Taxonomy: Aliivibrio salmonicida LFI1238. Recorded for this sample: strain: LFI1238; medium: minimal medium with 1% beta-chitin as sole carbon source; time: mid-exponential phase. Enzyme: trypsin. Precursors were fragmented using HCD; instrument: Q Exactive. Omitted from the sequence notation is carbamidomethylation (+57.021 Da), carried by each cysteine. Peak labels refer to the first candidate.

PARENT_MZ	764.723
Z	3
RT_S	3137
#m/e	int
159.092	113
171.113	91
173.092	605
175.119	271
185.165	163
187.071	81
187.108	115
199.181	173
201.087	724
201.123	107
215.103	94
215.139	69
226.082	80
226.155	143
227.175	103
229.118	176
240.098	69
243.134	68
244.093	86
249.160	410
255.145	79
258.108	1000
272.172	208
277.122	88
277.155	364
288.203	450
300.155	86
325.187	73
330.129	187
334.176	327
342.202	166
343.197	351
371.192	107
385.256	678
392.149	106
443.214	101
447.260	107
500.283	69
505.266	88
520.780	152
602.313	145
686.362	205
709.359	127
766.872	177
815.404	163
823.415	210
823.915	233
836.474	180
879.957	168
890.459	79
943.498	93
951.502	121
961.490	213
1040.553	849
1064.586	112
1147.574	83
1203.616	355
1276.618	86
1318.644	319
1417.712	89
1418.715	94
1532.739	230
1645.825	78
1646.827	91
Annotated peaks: 175.119 y1+; 272.172 y2+; 385.256 y3+; 500.283 y4+; 686.362 y5+; 815.404 y6+; 943.498 y7+; 1040.553 y8+; 520.780 y8++; 1203.616 y9+; 602.313 y9++; 1318.644 y10+; 1417.712 y11+; 709.359 y11++; 1532.739 y12+; 766.872 y12++; 1645.825 y13+; 823.415 y13++; 879.957 y14++; 961.490 y15++; 201.087 b2+; 258.108 b3+; 371.192 b4+; 255.145 y2-NH3+; 240.098 b3-H2O+; 173.092 a2+; 343.197 a4+; 171.113 GL internal; 187.071 EG internal; 187.108 DV-CO internal; 199.181 LI-CO internal; 201.123 ID-CO internal; 215.103 DV internal; 226.155 PK internal; 227.175 LI internal; 229.118 ID internal; 249.160 LY-CO internal; 277.155 LY internal; 300.155 EGL internal; 330.129 DVD internal; 334.176 GLY internal; 342.202 LID internal; 443.214 IDVD internal; 447.260 GLYL internal; 505.266 YLID internal; 159.092 imm(W); 823.915 y13++ isotope; 1418.715 y11+ isotope; 1646.827 y13+ isotope
Shortlist:
* AEGLYLIDVDYPKEWDLPR - almost certain
Calculated mass: 2291.1474 Da; Matched intensity: 86%; Backbone bonds with an ion: 17 of 18; From protein: tRNA pseudouridine synthase A (truA, B6EIW6); Location: 233-251; Order not fixed by the main ion series: A1-E2